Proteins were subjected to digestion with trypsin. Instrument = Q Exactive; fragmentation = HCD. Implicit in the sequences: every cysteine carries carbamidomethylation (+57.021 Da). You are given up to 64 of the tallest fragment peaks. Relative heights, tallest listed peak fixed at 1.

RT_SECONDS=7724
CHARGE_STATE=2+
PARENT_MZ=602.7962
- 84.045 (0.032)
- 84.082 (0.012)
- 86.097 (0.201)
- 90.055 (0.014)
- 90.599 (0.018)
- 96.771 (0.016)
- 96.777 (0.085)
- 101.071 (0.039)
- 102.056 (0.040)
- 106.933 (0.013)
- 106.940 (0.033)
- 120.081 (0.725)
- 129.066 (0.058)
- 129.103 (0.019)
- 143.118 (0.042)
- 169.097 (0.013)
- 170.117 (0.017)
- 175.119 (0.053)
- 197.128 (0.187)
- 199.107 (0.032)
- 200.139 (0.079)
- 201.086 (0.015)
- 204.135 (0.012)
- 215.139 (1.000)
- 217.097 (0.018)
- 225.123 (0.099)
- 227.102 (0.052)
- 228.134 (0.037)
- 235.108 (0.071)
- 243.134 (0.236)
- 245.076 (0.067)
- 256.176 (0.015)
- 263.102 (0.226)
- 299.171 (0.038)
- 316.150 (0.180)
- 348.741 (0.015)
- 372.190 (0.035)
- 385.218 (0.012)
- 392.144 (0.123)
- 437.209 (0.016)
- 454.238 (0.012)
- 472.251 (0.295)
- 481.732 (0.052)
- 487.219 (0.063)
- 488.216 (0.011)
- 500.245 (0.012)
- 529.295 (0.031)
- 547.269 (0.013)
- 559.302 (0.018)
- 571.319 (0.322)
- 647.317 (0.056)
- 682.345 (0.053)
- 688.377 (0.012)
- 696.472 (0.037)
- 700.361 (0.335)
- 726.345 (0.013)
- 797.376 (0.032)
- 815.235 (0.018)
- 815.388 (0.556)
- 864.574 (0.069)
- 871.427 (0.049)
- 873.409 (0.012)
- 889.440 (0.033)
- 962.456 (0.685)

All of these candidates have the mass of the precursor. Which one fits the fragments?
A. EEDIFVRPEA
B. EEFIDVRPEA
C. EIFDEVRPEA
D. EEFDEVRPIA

C, that is, EIFDEVRPEA.

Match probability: 0.99
Marked peaks:
90.055 y1
316.150 y3
472.251 y4
571.319 y5
700.361 y6
815.388 y7
962.456 y8
481.732 y8^2
243.134 b2
889.440 b7
201.086 y2-H2O
454.238 y4-H2O
682.345 y6-H2O
797.376 y7-H2O
225.123 b2-H2O
372.190 b3-H2O
487.219 b4-H2O
871.427 b7-H2O
102.056 a1
215.139 a2
199.107 PE-CO internal
227.102 PE internal
235.108 FD-CO internal
245.076 DE internal
256.176 VR internal
263.102 FD internal
385.218 EVR internal
392.144 FDE internal
500.245 DEVR internal
84.045 imm(E-H2O)
86.097 imm(L/I)
120.081 imm(F)